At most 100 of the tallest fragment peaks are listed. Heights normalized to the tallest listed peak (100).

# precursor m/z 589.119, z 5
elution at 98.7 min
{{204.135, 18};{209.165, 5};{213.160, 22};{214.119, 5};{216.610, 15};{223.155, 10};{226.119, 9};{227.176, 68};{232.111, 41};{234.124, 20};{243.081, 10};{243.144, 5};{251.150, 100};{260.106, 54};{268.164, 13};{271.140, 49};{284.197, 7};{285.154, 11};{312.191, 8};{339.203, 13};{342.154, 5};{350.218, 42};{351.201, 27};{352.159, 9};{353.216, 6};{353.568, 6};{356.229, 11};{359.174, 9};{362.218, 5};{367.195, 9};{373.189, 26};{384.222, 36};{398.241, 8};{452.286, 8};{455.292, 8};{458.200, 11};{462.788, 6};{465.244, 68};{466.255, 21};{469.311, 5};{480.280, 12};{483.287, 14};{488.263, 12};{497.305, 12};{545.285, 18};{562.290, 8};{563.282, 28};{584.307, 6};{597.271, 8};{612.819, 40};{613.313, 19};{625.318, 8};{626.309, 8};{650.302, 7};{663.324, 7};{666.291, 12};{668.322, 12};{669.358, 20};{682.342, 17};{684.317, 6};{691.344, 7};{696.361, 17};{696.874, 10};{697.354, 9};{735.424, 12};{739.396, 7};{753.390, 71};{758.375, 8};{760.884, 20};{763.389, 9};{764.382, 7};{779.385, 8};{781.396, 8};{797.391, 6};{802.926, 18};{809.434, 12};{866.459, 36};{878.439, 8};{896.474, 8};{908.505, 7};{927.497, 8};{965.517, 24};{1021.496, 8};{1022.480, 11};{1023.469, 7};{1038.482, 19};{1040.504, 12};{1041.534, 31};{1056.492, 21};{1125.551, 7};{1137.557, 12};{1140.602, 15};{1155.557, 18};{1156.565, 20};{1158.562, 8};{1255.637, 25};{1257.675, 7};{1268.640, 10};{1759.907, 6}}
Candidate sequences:
  LHVDPENFRLLGNVLVC[Carbamidomethyl]VLAHH[Carbamidomethyl]FGK	tentative, 50%
  LHVDPENFRLLGNVLVC[Carbamidomethyl]VLAH[Carbamidomethyl]HFGK	doubtful, 20%
Measured neutral mass: 2940.559 Da
Labelled peaks (first sequence): 204.14: y2 +GK, 351.20: y3 +F, 545.29: y4 +H[Carbamidomethyl], 682.34: y5 +H, 753.39: y6 +A, 866.46: y7 +L, 965.52: y8 +V, 1125.55: y9 +C[Carbamidomethyl], 563.28: y9^2+, 612.82: y10^2+ +V, 669.36: y11^2+ +L, 251.15: b2 +LH, 350.22: b3 +V, 465.24: b4 +D, 562.29: b5 +P, 691.34: b6 +E, 802.93: b14^2+, 223.16: a2, 271.14: int(GNV), 284.20: int(LLG), 285.15: int(LGN), 352.16: int(HVD), 359.17: int(VC[Carbamidomethyl]V), 373.19: int(LVC[Carbamidomethyl]), 384.22: int(LGNV), 398.24: int(LLGN)

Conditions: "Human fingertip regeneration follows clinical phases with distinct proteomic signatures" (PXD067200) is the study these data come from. Derived from Homo sapiens. Conditions of this sample: material: wound fluid; clinical group: fingertip amputation wound; treatment: silicone finger cap. The peptides come from proteins digested with trypsin. The instrument was Q Exactive HF.